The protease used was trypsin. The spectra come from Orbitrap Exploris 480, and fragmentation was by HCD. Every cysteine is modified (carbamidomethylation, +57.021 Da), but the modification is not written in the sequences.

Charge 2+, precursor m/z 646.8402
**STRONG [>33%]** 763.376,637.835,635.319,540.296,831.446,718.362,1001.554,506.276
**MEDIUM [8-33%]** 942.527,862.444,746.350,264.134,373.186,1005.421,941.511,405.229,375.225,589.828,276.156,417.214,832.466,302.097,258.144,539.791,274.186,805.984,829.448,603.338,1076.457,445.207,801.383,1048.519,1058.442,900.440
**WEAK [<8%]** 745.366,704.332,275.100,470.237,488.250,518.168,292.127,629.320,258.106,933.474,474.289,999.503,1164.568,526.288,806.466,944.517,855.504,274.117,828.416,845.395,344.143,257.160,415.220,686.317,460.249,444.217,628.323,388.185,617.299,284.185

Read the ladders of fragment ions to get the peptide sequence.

The precursor is at m/z 646.8402, its charge is 2+, and its neutral mass is 1291.666 Da.

Reading from the C-terminal end, the y series starts at water plus a proton (19.018):
y2 276.156: +257.138 = a gap that fits E + K, or R + T (order open)
y3 375.225: +99.069 = V
y4 474.289: +99.064 = V
y5 603.338: +129.049 = E
y6 718.362: +115.024 = D
y7 831.446: +113.084 = L/I
y8 944.517: +113.071 = L/I
y9 1001.554: +57.037 = G
Last y ion to whole peptide (MH+): 291.12 = a gap that fits Q + Y (order open)

What the steps support is [291.12 Da]GLLDEVV[257.138 Da]; they leave the rest open. Leu and Ile weigh the same, so both are written L.

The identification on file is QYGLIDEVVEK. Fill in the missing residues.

- QY: calculated 291.122, observed 291.12
- EK: calculated 257.138, observed 257.138
Calculated mass 1291.666 Da; observed 1291.666 Da.

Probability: 99%
Matched peaks:
258.144 y2-H2O
264.134 a2
274.117 b2-H2O
275.100 b2-NH3
276.156 y2
292.127 b2
344.143 int. DEV
375.225 y3
444.217 b4-H2O
445.207 b4-NH3
474.289 y4
603.338 y5
637.835 precursor-H2O²⁺
718.362 y6
801.383 b7-H2O
831.446 y7
900.440 b8-H2O
944.517 y8
999.503 b9-H2O
1001.554 y9
Likely also present: MLGSVSEADDAVQETMVR (3+, m/z 646.64): y2 274.186, y3 405.229, b5 488.250, y4 506.276, y5 635.319, b7 704.332, y6 763.376, y7 862.444, b10 1005.421, b11 1076.457